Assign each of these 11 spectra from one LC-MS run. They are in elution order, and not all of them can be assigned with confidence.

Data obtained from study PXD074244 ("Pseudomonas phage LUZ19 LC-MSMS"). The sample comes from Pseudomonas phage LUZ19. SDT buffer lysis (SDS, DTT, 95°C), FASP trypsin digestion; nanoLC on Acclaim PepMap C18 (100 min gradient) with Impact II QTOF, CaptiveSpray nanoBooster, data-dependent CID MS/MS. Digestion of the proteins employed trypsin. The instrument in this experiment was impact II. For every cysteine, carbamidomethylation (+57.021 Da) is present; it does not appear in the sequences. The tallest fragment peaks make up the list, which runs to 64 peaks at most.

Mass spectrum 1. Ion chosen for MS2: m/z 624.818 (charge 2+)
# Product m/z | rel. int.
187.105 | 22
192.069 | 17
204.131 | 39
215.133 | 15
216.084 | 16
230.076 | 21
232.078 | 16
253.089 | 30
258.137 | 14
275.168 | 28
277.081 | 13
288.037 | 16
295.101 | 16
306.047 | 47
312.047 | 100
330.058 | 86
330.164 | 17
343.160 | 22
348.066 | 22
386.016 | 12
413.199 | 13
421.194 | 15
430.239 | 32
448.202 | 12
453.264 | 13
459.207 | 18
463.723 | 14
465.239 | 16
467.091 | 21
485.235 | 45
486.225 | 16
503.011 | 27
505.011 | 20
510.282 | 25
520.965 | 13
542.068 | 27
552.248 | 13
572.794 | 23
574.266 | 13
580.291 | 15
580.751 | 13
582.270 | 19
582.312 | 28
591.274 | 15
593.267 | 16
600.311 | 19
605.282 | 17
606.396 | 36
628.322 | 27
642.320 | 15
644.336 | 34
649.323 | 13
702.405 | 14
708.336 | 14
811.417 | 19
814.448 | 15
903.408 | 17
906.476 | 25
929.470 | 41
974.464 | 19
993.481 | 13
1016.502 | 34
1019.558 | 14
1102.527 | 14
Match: NDLTRPNYAGK
Probability: 99%
PTMs: none | Molecular formula: C53H85N17O18 | Source protein: Major capsid protein (gp32, A9J7B7) | Residues: 5-15 | Order not shown by the fragments: N1-D2, T4-R5, P6-N7
Marked peaks: y2 = 204.131; y3 = 275.168; y6 = 649.323; y8 = 906.476; y9 = 1019.558; y9²⁺ = 510.282; b2 = 230.076; b3 = 343.160; b5 = 600.311; b7 = 811.417; b8 = 974.464; b10 = 1102.527; y2-NH3 = 187.105

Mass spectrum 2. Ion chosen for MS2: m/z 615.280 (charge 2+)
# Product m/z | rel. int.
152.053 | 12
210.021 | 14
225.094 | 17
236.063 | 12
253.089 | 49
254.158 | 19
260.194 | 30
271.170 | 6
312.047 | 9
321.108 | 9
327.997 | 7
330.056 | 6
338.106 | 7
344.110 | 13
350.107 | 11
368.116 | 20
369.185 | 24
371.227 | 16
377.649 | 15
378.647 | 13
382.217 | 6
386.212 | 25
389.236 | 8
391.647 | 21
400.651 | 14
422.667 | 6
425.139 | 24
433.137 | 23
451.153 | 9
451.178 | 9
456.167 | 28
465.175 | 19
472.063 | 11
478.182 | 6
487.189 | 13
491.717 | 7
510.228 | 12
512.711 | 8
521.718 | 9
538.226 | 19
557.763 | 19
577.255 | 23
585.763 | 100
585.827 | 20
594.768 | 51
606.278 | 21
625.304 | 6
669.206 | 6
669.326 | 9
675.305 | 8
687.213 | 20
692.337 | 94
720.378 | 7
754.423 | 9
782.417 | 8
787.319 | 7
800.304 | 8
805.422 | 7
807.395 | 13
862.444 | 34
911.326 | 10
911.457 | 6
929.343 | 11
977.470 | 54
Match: DHN[+0.9840]GLPMTSTR
Probability: 99%
PTMs: deamidation on N3 | Molecular formula: C49H80N16O19S | Source protein: Tail tubular protein B (gp34, A9J7C0) | Residues: 720-730 | Order not shown by the fragments: P6-R11
Marked peaks: y6 = 692.337; y7 = 805.422; y8 = 862.444; y9 = 977.470; y10²⁺ = 557.763; b2 = 253.089; b3 = 368.116; b4 = 425.139; b5 = 538.226; y6-NH3 = 675.305; b3-H2O = 350.107; a2 = 225.094; a5 = 510.228; precursor-H2O²⁺ = 606.278

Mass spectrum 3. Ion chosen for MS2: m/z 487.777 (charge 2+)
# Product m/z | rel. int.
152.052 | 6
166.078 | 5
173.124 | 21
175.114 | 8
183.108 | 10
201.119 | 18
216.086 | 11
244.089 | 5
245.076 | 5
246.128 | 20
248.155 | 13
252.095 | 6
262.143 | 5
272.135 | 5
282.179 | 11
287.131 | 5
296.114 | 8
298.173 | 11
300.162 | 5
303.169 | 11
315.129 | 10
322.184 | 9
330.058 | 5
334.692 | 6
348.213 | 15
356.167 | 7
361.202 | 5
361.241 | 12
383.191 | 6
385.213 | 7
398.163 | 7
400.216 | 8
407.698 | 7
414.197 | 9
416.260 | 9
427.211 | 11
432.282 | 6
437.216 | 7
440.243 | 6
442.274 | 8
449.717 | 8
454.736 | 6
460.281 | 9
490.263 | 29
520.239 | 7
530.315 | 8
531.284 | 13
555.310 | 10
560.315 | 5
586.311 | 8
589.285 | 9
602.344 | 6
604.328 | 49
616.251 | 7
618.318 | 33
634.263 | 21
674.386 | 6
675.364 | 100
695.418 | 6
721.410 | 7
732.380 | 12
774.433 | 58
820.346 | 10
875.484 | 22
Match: VTVAN[+0.9840]GAITK
Probability: 95%
PTMs: deamidation on N5 | Molecular formula: C42H75N11O15 | Source protein: Phage particle protein (gp47, A9J7E3) | Residues: 87-96 | Order not shown by the fragments: N5-G6, I8-K10
Marked peaks: y3 = 361.241; y4 = 432.282; y6 = 604.328; y7 = 675.364; y8 = 774.433; y9 = 875.484; b2 = 201.119; y6-H2O = 586.311; b3-H2O = 282.179; internal AN[+0.9840]GA = 315.129

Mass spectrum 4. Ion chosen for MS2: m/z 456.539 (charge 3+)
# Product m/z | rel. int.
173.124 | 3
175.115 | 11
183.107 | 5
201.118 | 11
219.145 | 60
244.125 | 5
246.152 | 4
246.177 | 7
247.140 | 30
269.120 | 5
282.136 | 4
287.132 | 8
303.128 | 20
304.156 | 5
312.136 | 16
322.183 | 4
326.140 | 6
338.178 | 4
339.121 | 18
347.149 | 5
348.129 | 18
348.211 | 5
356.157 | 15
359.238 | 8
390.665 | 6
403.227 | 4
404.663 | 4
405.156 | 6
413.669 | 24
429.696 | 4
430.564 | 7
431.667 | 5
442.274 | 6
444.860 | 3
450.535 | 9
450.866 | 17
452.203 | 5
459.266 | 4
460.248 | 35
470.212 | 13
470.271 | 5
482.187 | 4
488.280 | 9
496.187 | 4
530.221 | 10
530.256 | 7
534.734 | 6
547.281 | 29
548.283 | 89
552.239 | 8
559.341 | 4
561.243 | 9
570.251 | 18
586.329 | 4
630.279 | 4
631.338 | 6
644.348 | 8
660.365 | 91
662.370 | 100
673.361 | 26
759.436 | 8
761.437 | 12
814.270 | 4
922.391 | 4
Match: EVAELDGQELAR + a calcium ion in place of two protons (+37.947 Da) (site open)
Probability: 90%
Source protein: Major capsid protein (gp32, A9J7B7) | Residues: 113-124
Marked peaks: y1 = 175.115; y2 = 246.152; y3 = 359.238; y4 = 488.280; y6 = 673.361; y7²⁺ = 413.669; y8²⁺ = 470.212; y9²⁺ = 534.734; y10²⁺ = 570.251; y4-H2O = 470.271; y7-H2O²⁺ = 404.663; y7-NH3²⁺ = 405.156; y8-NH3 = 922.391; y10-H2O²⁺ = 561.243; precursor-H2O³⁺ = 450.535; precursor-NH3³⁺ = 450.866

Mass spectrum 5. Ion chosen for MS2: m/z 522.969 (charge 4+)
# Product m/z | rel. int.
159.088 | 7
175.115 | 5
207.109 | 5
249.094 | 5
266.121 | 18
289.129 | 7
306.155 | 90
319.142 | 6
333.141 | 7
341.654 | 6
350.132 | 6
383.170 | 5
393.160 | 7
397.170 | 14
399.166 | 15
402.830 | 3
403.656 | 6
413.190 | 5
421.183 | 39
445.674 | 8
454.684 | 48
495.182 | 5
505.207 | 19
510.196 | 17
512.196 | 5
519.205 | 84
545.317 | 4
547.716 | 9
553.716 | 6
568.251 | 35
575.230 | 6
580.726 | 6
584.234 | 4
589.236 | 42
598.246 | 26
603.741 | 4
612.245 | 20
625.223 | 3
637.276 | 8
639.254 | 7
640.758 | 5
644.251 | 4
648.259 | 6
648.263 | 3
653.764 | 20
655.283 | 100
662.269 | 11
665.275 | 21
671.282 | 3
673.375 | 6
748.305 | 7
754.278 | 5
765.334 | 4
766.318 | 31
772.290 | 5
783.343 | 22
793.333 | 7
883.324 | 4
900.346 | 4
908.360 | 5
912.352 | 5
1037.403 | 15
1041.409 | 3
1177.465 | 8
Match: no confident match

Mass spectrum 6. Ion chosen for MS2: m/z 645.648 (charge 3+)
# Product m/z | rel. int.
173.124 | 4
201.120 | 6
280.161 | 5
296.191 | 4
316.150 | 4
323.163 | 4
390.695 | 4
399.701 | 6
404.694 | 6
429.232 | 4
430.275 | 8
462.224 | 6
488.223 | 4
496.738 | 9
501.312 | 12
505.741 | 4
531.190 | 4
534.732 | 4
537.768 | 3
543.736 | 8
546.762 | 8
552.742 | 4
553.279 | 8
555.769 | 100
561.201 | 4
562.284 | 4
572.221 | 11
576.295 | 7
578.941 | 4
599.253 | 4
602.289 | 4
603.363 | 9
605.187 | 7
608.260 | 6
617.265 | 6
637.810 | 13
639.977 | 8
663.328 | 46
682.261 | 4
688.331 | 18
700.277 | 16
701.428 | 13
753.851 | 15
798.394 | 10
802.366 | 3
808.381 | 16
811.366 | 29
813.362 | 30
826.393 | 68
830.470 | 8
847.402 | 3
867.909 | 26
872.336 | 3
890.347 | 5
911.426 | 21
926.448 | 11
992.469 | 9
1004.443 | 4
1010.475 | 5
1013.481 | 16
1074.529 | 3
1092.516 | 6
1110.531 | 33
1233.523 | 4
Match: LSLDMTAEINHN[+0.9840]GTVYR
Probability: 85%
PTMs: deamidation on N12 | Molecular formula: C82H131N23O29S | Source protein: Internal virion protein (gp37, A9J7C5) | Residues: 869-885 | Order not shown by the fragments: I9-N10, H11-R17
Marked peaks: y7 = 847.402; y9 = 1074.529; y9²⁺ = 537.768; y10²⁺ = 602.289; y11²⁺ = 637.810; y12²⁺ = 688.331; y13²⁺ = 753.851; y14²⁺ = 811.366; y15²⁺ = 867.909; y15³⁺ = 578.941; y16²⁺ = 911.426; b2 = 201.120; b4 = 429.232; y14-H2O²⁺ = 802.366; internal SLD = 316.150

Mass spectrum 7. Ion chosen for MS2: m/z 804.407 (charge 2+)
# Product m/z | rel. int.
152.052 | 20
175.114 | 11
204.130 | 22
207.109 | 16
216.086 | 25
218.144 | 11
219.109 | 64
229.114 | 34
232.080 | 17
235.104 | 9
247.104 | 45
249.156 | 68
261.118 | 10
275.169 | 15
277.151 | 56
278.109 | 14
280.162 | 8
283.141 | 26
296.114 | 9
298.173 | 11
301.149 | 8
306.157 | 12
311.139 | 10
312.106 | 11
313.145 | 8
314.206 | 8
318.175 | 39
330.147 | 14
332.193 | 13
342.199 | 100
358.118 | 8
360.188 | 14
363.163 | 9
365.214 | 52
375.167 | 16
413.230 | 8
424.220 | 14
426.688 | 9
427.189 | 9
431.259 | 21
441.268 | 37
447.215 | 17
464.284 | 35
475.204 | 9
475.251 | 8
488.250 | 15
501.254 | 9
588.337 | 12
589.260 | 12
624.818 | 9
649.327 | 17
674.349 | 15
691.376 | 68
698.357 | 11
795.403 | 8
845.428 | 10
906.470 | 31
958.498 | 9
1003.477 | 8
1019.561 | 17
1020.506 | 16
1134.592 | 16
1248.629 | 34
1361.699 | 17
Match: YIFYNTNPYINGK with an M+1 precursor
Probability: 90%
PTMs: none | Molecular formula: C77H107N17O21 | Source protein: Tail fibre protein (gp40, A9J7D0) | Residues: 205-217 | Order not shown by the fragments: Y1-I2, T6-N7, P8-Y9, G12-K13
Marked peaks: y2 = 204.130; y3 = 318.175; y4 = 431.259; y6 = 691.376; y8 = 906.470; y9 = 1020.506; b2 = 277.151; b3 = 424.220; y3-NH3 = 301.149; y6-NH3 = 674.349; y9-NH3 = 1003.477; a2 = 249.156; internal NPY = 375.167; internal NTNP = 427.189; internal NPYI = 488.250

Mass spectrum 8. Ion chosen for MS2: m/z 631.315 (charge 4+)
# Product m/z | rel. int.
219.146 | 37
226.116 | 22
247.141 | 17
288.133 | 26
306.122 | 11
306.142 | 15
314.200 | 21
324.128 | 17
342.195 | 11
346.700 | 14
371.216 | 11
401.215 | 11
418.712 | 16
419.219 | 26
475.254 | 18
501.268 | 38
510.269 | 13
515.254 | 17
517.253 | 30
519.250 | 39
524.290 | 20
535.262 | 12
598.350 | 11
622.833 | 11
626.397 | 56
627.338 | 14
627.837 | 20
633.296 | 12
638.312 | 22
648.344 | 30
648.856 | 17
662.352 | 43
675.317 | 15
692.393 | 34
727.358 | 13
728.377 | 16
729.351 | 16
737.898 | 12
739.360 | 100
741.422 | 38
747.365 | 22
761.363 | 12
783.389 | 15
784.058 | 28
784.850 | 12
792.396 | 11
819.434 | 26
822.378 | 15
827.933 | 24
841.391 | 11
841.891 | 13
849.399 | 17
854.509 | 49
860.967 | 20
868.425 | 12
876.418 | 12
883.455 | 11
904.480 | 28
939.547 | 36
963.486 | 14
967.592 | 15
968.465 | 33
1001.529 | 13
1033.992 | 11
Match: ATAVIAAATALGGEGGATPPDPLTAYK, carrying a calcium ion in place of two protons (+37.947 Da) at an undetermined site
Probability: 40%
Marked peaks: y6 = 692.393; y6²⁺ = 346.700; y8 = 904.480; y9 = 1001.529; y9²⁺ = 501.268; y16²⁺ = 784.850; y17²⁺ = 841.391; y22²⁺ = 1033.992; b7 = 598.350; b3-H2O = 226.116; y17²⁺ 13C = 841.891

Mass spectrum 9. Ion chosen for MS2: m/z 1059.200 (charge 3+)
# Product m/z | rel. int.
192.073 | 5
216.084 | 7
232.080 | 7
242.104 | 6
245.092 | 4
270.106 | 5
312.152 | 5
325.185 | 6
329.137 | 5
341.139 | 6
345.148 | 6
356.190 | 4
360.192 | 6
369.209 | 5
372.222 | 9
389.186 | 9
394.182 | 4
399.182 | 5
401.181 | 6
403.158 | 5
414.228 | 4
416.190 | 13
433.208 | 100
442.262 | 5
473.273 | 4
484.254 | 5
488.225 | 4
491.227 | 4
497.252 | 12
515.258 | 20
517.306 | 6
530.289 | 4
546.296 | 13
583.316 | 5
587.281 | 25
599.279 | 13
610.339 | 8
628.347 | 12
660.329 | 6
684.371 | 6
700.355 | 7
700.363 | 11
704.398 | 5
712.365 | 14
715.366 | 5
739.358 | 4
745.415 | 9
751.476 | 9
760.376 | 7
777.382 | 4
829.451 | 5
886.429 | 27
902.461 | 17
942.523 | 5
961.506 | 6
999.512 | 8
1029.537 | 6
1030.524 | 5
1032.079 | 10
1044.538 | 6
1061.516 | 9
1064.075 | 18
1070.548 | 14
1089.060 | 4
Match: KIGELPIPSMDETYPTM[+15.9949]AIALPELEDQR with an M+2 precursor
Probability: 35%
Also possible: KIGELPIPSM[+15.9949]DETYPTMAIALPELEDQR with an M+2 precursor, 20%
Same sequence; the site is what is uncertain.
Marked peaks (top candidate): y5 = 660.329; y7 = 886.429; y8 = 999.512; y9 = 1070.548; b7 = 751.476; y3-NH3 = 401.181; y10-H2O²⁺ = 583.316

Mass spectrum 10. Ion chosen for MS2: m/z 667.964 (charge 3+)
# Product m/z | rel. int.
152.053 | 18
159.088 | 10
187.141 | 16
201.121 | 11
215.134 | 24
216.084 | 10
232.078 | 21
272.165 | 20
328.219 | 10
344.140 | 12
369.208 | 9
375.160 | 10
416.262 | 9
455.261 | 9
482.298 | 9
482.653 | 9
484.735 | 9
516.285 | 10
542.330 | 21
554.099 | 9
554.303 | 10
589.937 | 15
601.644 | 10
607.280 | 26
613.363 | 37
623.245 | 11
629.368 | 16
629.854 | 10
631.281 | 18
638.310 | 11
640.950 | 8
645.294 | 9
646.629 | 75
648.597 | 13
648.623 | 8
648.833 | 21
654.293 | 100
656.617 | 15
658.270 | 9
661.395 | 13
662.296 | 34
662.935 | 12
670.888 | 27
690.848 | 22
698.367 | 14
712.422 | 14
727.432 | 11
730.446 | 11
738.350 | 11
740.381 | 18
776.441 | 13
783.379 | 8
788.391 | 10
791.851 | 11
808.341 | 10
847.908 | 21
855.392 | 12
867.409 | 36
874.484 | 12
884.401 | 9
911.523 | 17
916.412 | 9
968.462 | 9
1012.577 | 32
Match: no confident match

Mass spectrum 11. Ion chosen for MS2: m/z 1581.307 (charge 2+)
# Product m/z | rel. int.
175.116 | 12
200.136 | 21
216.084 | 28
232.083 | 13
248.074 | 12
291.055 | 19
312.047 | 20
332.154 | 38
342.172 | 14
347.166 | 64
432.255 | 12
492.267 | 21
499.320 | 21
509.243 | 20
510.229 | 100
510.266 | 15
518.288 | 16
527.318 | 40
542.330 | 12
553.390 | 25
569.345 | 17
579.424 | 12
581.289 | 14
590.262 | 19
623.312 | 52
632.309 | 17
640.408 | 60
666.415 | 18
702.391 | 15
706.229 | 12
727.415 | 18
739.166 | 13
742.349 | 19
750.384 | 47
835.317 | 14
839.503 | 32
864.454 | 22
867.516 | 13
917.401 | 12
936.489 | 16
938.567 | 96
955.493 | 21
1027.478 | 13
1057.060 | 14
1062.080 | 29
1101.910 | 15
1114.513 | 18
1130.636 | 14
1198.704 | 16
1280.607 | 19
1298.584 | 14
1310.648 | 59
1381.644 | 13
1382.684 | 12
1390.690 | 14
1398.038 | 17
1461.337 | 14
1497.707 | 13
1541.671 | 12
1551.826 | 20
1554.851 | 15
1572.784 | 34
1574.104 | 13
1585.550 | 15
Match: AQITLLAQVQNGNMAGGITGTEELQIYN[+0.9840]GR
Probability: 35%
Marked peaks: y1 = 175.116; y3 = 347.166; y4 = 510.229; y5 = 623.312; y7 = 864.454; y11 = 1280.607; y12 = 1381.644; b5 = 527.318; b6 = 640.408; b8 = 839.503; b9 = 938.567; a5 = 499.320; precursor-NH3²⁺ = 1572.784